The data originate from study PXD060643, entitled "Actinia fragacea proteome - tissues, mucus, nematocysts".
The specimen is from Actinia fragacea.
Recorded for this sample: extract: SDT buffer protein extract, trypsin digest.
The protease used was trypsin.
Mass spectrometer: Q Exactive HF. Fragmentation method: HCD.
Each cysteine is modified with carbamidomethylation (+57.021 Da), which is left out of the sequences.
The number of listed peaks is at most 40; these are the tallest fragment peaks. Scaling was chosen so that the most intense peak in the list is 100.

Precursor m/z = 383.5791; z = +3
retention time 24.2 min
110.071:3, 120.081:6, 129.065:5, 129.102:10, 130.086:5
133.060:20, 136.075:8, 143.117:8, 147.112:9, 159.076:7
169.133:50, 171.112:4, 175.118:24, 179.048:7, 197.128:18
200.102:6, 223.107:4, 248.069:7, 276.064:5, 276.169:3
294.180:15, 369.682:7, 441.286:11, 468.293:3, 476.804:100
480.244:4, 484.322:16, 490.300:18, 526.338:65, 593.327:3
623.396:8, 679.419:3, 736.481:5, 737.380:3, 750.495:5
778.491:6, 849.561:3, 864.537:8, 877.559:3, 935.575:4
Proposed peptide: PVAGAIRPIVR
Estimated confidence: 99%
Competing matches: none close
Protein match: 60S ribosomal protein L13 (LOC116297837, A0A6P8I3C7); Location: 50-60; Measured neutral mass: 1147.715 Da; Order not shown by the fragments: G4-R7, P8-V10
Interpreted peaks:
110.071:3 [n/a], 120.081:6 [n/a], 129.065:5 [internal-AG], 129.102:10 [n/a], 130.086:5 [n/a]
133.060:20 [n/a], 136.075:8 [n/a], 143.117:8 [internal-VA-CO], 147.112:9 [n/a], 159.076:7 [n/a]
169.133:50 [a2], 171.112:4 [internal-VA], 175.118:24 [y1], 179.048:7 [n/a], 197.128:18 [b2]
200.102:6 [internal-AGA], 223.107:4 [n/a], 248.069:7 [n/a], 276.064:5 [n/a], 276.169:3 [n/a]
294.180:15 [n/a], 369.682:7 [n/a], 441.286:11 [y8^2], 468.293:3 [y9-NH3^2], 476.804:100 [y9^2]
480.244:4 [n/a], 484.322:16 [y4], 490.300:18 [n/a], 526.338:65 [y10^2], 593.327:3 [n/a]
623.396:8 [y5-NH3], 679.419:3 [n/a], 736.481:5 [y6-NH3], 737.380:3 [n/a], 750.495:5 [n/a]
778.491:6 [n/a], 849.561:3 [n/a], 864.537:8 [y8-NH3], 877.559:3 [n/a], 935.575:4 [y9-NH3]